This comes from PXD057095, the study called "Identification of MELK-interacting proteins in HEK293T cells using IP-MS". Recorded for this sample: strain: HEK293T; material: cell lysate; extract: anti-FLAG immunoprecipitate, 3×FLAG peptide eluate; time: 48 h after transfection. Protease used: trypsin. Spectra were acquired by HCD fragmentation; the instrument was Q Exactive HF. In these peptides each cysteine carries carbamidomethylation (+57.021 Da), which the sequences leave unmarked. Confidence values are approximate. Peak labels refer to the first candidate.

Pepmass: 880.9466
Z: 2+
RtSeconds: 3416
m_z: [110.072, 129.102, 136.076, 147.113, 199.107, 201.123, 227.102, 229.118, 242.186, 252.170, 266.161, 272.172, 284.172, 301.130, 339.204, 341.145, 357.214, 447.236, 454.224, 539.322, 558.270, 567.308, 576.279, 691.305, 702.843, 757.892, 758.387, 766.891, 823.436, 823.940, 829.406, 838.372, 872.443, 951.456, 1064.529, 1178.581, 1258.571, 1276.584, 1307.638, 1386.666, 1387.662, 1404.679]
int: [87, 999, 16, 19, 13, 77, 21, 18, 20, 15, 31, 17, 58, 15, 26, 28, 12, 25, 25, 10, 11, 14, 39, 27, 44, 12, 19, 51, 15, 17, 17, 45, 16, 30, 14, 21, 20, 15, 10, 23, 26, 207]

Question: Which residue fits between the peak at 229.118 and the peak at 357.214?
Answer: The peaks are 128.096 apart, matching lysine (K) with residue mass 128.095.

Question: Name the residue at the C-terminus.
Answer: K (lysine).

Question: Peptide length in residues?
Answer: The peptide is 14 residues long.

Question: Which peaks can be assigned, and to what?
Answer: 147.113 y1 | 284.172 y2 | 447.236 y3 | 576.279 y4 | 691.305 y5 | 838.372 y6 | 951.456 y7 | 1178.581 y9 | 1307.638 y10 | 1404.679 y11 | 702.843 y11^2 | 766.891 y12^2 | 823.436 y13^2 | 229.118 b2 | 357.214 b3 | 129.102 y1-18 | 266.161 y2-18 | 558.270 y4-18 | 1386.666 y11-18 | 1387.662 y11-17 | 757.892 y12-18^2 | 339.204 b3-18 | 201.123 a2 | 199.107 int PE-28 | 227.102 int PE | 242.186 int LK | 301.130 int YH | 341.145 int PEN | 110.072 immonium H | 136.076 immonium Y | 823.940 y13^2 isotope

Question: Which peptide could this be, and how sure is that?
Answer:
  DLKPENLLFDEYHK (0.99)

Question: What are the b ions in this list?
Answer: b2 and b3.

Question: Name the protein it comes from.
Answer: Maternal embryonic leucine zipper kinase (MELK, Q14680), residues 132 to 145.